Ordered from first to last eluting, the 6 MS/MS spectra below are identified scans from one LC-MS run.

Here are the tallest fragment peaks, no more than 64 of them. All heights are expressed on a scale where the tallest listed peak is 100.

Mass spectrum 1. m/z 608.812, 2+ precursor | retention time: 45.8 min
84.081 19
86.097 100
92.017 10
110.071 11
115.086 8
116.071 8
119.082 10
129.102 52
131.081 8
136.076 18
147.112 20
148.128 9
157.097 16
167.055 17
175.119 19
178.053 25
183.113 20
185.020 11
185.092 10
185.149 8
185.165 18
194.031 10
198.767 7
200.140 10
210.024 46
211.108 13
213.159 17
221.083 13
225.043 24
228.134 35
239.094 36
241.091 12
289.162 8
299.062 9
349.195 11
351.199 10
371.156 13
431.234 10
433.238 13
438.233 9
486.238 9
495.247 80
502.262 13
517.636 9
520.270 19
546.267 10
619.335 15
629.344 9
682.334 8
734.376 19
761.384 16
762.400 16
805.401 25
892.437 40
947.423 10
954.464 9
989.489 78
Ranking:
1) LNPSADVSGQTK, 0.99
Elemental formula: C50H85N15O20
Order not fixed by the main ion series: L1-N2, G9-T11
Marked peaks: 86.097 = immonium L/I, 495.247 = y10++, 989.489 = y10, 129.102 = y1-H2O, 892.437 = y9, 228.134 = b2, 805.401 = y8, 147.112 = y1, 520.270 = y5, 734.376 = y7, 84.081 = immonium K-NH3, 157.097 = internal-PS-CO, 619.335 = y6, 211.108 = b2-NH3, 371.156 = internal-PSAD, 433.238 = y4, 502.262 = y5-H2O, 200.140 = a2, 185.092 = internal-PS, 486.238 = y10-H2O++

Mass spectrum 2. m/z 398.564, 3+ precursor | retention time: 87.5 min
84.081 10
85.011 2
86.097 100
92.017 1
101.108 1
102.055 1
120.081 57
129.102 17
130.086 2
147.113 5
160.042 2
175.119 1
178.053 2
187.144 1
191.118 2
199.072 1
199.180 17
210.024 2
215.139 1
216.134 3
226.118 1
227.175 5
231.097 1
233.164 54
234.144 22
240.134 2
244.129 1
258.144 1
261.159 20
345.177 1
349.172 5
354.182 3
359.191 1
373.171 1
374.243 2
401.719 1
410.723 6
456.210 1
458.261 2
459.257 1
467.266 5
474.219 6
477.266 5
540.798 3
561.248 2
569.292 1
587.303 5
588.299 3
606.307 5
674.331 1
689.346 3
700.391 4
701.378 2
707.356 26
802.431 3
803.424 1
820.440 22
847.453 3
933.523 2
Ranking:
1) LFLLTEKDSK, 0.99
Elemental formula: C55H92N12O17
Order not fixed by the main ion series: none
Marked peaks: 86.097 = immonium L/I, 120.081 = immonium F, 233.164 = a2, 707.356 = y6, 234.144 = y2, 820.440 = y7, 261.159 = b2, 199.180 = internal-LL-CO, 129.102 = y1-H2O, 84.081 = immonium K-NH3, 474.219 = internal-TEKD, 410.723 = y7++, 227.175 = internal-LL, 467.266 = y8++, 477.266 = y4, 147.113 = y1, 606.307 = y5, 349.172 = y3, 802.431 = y7-H2O, 689.346 = y6-H2O, 588.299 = y5-H2O, 540.798 = y9++, 216.134 = y2-H2O, 354.182 = y6++, 240.134 = internal-EK-H2O, 130.086 = y1-NH3, 933.523 = y8, 374.243 = b3, 458.261 = y8-H2O++, 401.719 = y7-H2O++, 244.129 = internal-KD, 459.257 = y4-H2O, 373.171 = internal-EKD, 215.139 = internal-LT, 359.191 = internal-TEK, 187.144 = internal-LT-CO, 231.097 = internal-TE, 102.055 = immonium E, 258.144 = internal-EK, 345.177 = y6-H2O++, 101.108 = immonium K

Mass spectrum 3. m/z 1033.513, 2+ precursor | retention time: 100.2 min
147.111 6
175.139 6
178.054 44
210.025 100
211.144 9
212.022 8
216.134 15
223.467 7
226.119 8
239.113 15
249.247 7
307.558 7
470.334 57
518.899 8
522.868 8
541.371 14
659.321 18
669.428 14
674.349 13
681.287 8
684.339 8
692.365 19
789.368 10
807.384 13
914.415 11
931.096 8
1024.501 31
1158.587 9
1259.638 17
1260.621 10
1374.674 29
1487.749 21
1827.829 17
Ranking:
1) ESFSKLDTSEDSAGAAPLLK, 0.90
Elemental formula: C89H144N22O34
Order not fixed by the main ion series: E1-K5, S9-A13, G14-A15, P17-L19
Marked peaks: 470.334 = y4, 1024.501 = p-H2O++, 1374.674 = y14, 1487.749 = y15, 692.365 = b6, 1259.638 = y13, 216.134 = internal-SK, 541.371 = y5, 669.428 = y7, 674.349 = b6-H2O, 807.384 = b7, 789.368 = b7-H2O, 1158.587 = y12, 211.144 = internal-PL, 147.111 = y1

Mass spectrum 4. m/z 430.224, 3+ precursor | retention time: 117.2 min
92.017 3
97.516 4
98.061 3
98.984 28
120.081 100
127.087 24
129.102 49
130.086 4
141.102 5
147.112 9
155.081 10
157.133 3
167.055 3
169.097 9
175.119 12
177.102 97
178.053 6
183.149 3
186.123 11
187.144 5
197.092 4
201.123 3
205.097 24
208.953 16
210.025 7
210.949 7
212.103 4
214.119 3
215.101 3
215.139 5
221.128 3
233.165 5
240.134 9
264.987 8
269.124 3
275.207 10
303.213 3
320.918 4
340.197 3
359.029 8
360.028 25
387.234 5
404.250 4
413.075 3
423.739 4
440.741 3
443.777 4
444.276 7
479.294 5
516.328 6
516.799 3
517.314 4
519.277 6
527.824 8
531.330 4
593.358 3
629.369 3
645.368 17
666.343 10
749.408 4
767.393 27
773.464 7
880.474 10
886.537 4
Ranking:
1) GFGFITFDEKK, 0.99
Elemental formula: C62H89N13O17
Order not fixed by the main ion series: G1-F2, G3-F4
Marked peaks: 120.081 = immonium F, 177.102 = a2, 129.102 = y1-H2O, 767.393 = y6, 205.097 = b2, 275.207 = y2, 880.474 = y7, 666.343 = y5, 147.112 = y1, 519.277 = y4, 187.144 = internal-IT-CO, 215.139 = internal-IT, 404.250 = y3, 130.086 = y1-NH3, 440.741 = y7++
Further peaks fit a co-eluting peptide: GPNVNAAVRPLPALKENVKR (5+), giving 155.081 = b2, 175.119 = y1, 269.124 = b3, 303.213 = y2, 516.328 = y4, 645.368 = y5, 773.464 = y6

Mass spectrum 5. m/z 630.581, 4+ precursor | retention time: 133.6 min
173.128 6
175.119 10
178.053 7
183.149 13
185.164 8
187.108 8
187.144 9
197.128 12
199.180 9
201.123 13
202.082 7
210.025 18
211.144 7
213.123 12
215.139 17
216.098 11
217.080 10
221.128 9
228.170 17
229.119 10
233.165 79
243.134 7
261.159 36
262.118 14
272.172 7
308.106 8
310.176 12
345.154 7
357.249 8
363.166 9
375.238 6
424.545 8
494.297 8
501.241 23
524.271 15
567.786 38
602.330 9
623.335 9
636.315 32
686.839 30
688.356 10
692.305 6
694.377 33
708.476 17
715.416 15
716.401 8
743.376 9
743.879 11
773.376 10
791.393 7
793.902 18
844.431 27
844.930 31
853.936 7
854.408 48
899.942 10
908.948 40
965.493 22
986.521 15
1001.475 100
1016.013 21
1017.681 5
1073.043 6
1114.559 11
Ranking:
1) VKFNTLETTLTHSSGPASYGRPR, 0.99
Elemental formula: C110H175N33O35
Order not fixed by the main ion series: V1-K2, S14-R21
Marked peaks: 908.948 = y17++, 567.786 = y11++, 636.315 = y12++, 844.930 = y16++ 13C, 686.839 = y13++, 844.431 = y16++, 965.493 = y18++, 1016.013 = y19++, 793.902 = y15++, 228.170 = b2, 524.271 = y10++, 743.879 = y14++ 13C, 899.942 = y17-H2O++, 175.119 = y1, 363.166 = internal-FNT, 743.376 = y14++, 424.545 = y12+++, 211.144 = b2-NH3, 345.154 = internal-FNT-H2O, 272.172 = y2, 375.238 = b3, 1073.043 = y20++

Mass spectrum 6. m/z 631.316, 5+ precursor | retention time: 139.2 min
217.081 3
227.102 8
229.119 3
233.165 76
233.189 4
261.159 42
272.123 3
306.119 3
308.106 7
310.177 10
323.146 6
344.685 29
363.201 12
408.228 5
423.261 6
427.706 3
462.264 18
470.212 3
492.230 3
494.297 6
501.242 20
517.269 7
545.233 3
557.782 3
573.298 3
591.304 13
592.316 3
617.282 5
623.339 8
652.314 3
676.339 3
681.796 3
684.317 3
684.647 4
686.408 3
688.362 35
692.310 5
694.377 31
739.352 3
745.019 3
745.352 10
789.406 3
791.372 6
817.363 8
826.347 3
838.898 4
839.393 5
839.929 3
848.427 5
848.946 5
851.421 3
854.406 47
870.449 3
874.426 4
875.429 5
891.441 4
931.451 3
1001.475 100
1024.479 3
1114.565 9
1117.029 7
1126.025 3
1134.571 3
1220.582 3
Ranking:
1) ANHFFAELPDKDLHHYDVTITPEVTSR, 0.90
Elemental formula: C142H210N38O44
Order not fixed by the main ion series: A1-H3, A6-E7, L8-D17, V18-T19, T25-R27
Marked peaks: 688.362 = y6, 344.685 = y6++, 462.264 = y4, 591.304 = y5, 363.201 = y3, 817.363 = b7, 1117.029 = b19-H2O++, 323.146 = b3, 617.282 = b5, 684.647 = b17+++ 13C, 306.119 = b3-NH3, 573.298 = y5-H2O, 789.406 = y7, 1126.025 = b19++, 684.317 = b17+++, 470.212 = b4

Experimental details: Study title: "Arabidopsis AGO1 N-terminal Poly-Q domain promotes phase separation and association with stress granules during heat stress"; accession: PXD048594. Sample origin: Arabidopsis thaliana. The sample: material: seedlings, GFP immunoprecipitate. The protease used was trypsin. The peptides were measured on Q Exactive Plus.